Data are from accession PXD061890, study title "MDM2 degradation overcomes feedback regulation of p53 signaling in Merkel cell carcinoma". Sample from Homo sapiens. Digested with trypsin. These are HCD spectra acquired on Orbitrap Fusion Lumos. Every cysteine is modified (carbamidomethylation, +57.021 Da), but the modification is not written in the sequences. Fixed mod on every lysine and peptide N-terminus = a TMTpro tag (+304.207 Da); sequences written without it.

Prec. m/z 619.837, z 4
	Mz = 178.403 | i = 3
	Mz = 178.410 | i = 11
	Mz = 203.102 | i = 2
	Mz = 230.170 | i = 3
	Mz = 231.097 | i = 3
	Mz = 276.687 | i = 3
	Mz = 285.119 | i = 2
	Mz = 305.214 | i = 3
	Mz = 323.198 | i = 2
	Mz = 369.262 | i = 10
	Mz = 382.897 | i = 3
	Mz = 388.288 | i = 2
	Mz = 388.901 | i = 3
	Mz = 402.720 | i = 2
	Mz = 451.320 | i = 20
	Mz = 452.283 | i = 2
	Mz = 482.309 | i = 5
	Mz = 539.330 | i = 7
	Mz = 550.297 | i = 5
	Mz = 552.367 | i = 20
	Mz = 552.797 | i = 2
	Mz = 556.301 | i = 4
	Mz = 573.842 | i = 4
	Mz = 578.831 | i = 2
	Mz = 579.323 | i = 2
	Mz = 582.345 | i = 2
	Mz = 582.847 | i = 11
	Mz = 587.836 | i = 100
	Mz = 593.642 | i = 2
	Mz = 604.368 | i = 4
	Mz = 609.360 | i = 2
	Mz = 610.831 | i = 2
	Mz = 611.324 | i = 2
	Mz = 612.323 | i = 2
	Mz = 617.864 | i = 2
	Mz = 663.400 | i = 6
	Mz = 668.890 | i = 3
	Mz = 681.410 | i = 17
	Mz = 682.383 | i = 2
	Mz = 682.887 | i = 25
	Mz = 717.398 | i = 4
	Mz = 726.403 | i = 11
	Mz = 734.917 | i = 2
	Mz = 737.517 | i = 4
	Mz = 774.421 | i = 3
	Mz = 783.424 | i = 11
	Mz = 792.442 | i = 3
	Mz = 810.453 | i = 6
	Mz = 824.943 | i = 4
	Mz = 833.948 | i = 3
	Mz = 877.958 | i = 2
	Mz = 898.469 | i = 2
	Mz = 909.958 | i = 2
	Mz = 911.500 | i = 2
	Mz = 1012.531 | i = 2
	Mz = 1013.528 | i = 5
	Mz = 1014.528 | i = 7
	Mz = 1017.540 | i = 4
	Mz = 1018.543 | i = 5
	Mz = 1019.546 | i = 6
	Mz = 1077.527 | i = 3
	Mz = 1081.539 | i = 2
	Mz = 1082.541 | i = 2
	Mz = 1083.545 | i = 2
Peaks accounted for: 451.320 y1 +K | 552.367 y2 +T | 276.687 y2++ | 681.410 y3 +E | 810.453 y4 +E | 911.500 y5 +T | 737.517 b1 +K | 369.262 b1++ | 482.309 b3++ +PE | 539.330 b4++ +N | 582.847 b5++ +S | 682.887 b7++ +AE | 726.403 b8++ +S | 783.424 b9++ +N | 833.948 b10++ +T | 898.469 b11++ +E | 663.400 y3-H2O | 792.442 y4-H2O | 573.842 b5-H2O++ | 609.360 b6-H2O++ | 717.398 b8-H2O++ | 774.421 b9-H2O++ | 824.943 b10-H2O++ | 203.102 internal-TE-CO | 231.097 internal-TE | 305.214 cleaved tag
Top candidate: KPENSAESNTEETK (99%)
Mods: only the fixed ones
Elemental formula: C86[13C]21H177N21[15N]6O38
Matched intensity: 47%
Bond coverage: 11 of 13
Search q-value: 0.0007
From protein: Protein SAAL1 (SAAL1, Q96ER3)
Location: 369-382